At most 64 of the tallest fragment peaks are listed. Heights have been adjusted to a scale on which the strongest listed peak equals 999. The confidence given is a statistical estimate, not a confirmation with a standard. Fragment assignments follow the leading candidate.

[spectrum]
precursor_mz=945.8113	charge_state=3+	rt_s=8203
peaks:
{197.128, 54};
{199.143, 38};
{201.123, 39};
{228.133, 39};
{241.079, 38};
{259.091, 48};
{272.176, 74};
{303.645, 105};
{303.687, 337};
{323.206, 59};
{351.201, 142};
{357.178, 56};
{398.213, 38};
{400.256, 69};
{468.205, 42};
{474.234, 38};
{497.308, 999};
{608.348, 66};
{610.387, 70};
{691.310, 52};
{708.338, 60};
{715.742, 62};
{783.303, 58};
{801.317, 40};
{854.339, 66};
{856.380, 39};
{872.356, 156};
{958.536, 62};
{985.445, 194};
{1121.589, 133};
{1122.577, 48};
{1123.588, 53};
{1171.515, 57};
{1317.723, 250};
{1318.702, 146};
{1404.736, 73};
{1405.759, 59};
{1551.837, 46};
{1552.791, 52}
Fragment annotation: 497.308 is y5 | 1317.723 is y12 | 985.445 is b9 | 872.356 is b8 | 351.201 is int PGPV | 1121.589 is y10 | 1404.736 is y13 | 610.387 is y6 | 400.256 is y4 | 854.339 is b8-H2O | 958.536 is y9 | 783.303 is b7-H2O | 1171.515 is b10 | 357.178 is int EVQ | 197.128 is int PV | 259.091 is b2 | 1551.837 is y14 | 468.205 is b4-H2O | 801.317 is b7 | 228.133 is int VQ | 474.234 is int PVYN | 241.079 is b2-H2O
Best hit: EEVQEADAIWIFSPVYNYAIPGPVK
Chance of being right: 99%
Mods: none | Chemical formula: C134H195N29O39 | Theoretical neutral mass: 2834.4167 Da | Cleavages seen: 13 of 24 | Species: Streptococcus mutans

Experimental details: organism=Streptococcus mutans serotype C. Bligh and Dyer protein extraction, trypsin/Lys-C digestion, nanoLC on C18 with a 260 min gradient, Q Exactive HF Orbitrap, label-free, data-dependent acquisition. Recorded for this sample: material: cytoplasmic membrane; medium: Terleckyj defined medium; genotype: wild type. The peptides come from proteins digested with trypsin. Acquired on Q Exactive HF.